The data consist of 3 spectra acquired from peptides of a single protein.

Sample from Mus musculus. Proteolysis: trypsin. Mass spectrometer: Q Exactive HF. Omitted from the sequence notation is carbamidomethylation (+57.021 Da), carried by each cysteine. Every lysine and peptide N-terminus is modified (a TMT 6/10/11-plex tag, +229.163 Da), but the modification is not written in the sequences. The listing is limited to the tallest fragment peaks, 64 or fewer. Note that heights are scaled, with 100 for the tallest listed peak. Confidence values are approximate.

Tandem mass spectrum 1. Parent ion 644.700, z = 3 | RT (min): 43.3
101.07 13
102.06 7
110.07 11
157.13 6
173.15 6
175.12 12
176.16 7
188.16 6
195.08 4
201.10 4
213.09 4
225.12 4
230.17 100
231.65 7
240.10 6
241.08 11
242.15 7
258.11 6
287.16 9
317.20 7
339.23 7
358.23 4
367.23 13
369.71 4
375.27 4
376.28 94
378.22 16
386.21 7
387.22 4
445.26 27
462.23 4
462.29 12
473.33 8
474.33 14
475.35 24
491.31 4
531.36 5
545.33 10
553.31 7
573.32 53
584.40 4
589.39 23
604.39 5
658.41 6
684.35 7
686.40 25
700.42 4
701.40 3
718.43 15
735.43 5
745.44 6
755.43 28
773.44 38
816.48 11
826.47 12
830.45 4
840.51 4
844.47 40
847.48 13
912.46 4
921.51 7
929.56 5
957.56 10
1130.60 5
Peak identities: 101.07 (imm Q), 102.06 (imm E), 230.17 (cleaved tag), 240.10 (internal QE-H2O), 242.15 (internal QL), 258.11 (internal QE), 317.20 (b1), 376.28 (y1), 445.26 (b2), 475.35 (y2), 545.33 (a3), 573.32 (b3), 589.39 (y3), 658.41 (a4), 686.40 (b4), 700.42 (y4-H2O), 701.40 (y4-NH3), 718.43 (y4), 745.44 (a5), 755.43 (b5-H2O), 773.44 (b5), 816.48 (a6), 826.47 (b6-H2O), 830.45 (y5-NH3), 844.47 (b6), 847.48 (y5), 929.56 (a7), 957.56 (b7)
Rank 1: SQQLSALQEENVK
Probability correct: 99%

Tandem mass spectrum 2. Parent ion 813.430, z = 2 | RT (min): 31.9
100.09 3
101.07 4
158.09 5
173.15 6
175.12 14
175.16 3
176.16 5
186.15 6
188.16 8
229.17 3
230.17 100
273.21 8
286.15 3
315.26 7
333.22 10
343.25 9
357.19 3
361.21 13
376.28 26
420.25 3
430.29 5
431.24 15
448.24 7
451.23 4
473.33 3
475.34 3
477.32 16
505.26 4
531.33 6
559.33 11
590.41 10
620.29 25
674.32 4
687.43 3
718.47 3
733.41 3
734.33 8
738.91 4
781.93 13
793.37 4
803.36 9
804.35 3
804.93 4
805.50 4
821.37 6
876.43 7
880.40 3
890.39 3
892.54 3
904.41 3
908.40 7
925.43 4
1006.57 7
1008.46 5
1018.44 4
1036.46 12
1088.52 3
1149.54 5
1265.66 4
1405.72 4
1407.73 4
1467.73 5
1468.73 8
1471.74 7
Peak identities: 101.07 (imm Q), 230.17 (cleaved tag), 333.22 (a1), 361.21 (b1), 376.28 (y1), 420.25 (a2), 448.24 (b2), 477.32 (y2), 505.26 (b3), 590.41 (y3), 620.29 (b4), 718.47 (y4), 734.33 (b5), 793.37 (a6), 803.36 (b6-H2O), 804.93 (precursor-NH3²⁺), 805.50 (y5), 821.37 (b6), 880.40 (a7), 890.39 (b7-H2O), 892.54 (y6), 908.40 (b7), 1006.57 (y7), 1008.46 (a8), 1018.44 (b8-H2O), 1036.46 (b8), 1149.54 (b9), 1265.66 (y10)
Rank 1: MSGDNSSQLTK
Probability correct: 90%

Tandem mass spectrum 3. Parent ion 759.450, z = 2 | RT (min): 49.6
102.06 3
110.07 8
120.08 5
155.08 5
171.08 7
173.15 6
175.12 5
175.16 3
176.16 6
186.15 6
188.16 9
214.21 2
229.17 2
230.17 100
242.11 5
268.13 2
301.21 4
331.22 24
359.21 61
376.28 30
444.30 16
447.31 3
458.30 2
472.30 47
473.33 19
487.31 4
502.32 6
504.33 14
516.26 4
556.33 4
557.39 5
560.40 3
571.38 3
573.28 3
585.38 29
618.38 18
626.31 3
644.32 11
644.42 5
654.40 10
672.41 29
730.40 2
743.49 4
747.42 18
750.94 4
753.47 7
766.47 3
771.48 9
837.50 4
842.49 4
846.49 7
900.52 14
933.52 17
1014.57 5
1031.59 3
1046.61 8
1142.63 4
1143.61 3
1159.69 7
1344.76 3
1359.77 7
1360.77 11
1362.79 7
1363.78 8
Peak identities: 102.06 (imm E), 230.17 (cleaved tag), 331.22 (a1), 359.21 (b1), 376.28 (y1), 444.30 (a2), 472.30 (b2), 487.31 (y2-NH3), 504.33 (y2), 557.39 (a3), 585.38 (b3), 618.38 (y3), 644.42 (a4), 654.40 (b4-H2O), 672.41 (b4), 730.40 (y4-NH3), 743.49 (a5), 747.42 (y4), 750.94 (precursor-NH3²⁺), 753.47 (b5-H2O), 771.48 (b5), 846.49 (y5), 900.52 (b6), 933.52 (y6), 1014.57 (b7), 1046.61 (y7), 1142.63 (b8), 1159.69 (y8)
Rank 1: ELLSVENQK
Probability correct: 99%

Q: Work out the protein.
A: CAP-Gly domain-containing linker protein 1 (Clip1, Q922J3).

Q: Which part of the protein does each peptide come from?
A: MSGDNSSQLTK (889-899), ELLSVENQK (1095-1103), SQQLSALQEENVK (1122-1134).

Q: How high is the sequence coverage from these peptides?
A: The protein has 1391 residues and they cover 33 of them (2%).